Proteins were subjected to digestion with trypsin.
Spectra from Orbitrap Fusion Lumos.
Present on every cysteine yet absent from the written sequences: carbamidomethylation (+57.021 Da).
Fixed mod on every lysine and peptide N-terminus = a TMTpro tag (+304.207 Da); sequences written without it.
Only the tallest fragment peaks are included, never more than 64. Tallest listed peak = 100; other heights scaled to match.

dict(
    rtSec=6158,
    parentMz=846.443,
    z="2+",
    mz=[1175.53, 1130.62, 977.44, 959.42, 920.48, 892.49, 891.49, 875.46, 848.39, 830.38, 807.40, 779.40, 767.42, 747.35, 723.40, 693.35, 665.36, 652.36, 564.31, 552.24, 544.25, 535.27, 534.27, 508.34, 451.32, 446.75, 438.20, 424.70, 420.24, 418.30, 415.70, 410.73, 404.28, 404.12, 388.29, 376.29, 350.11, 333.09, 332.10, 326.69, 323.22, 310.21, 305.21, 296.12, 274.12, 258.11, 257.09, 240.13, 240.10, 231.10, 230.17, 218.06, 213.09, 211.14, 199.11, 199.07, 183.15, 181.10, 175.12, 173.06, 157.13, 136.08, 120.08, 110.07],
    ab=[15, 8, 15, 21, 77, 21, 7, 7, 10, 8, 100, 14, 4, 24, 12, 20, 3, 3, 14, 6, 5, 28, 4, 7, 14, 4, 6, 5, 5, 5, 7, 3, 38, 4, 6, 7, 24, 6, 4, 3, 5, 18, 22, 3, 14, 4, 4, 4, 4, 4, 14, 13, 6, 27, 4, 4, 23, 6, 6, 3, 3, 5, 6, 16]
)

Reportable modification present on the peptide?
Negative.

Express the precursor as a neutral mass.
Neutral mass = 2 × (m/z − 1.00728) = 1690.871 Da.

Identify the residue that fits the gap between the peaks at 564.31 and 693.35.
The distance between the peaks is 129.04, which fits the residue mass of glutamate (E), 129.04.

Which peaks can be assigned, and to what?
350.11 -> y3 +CGN; 404.28 -> b1 +V; 564.31 -> b2 +C; 693.35 -> b3 +E; 807.40 -> b4 +N; 920.48 -> b5 +I; 1130.62 -> b7 +PI; 173.06 -> y2-NH3; 332.10 -> y3-H2O; 333.09 -> y3-NH3; 376.29 -> a1; 665.36 -> a3; 779.40 -> a4; 892.49 -> a5; 310.21 -> int(PIV); 404.12 -> int(CEN); 305.21 -> intact tag

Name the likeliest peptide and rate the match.
VCENIPIVLCGN - 0.99

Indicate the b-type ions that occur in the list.
b1, b2, b3, b4, b5 and b7.

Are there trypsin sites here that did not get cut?
Zero.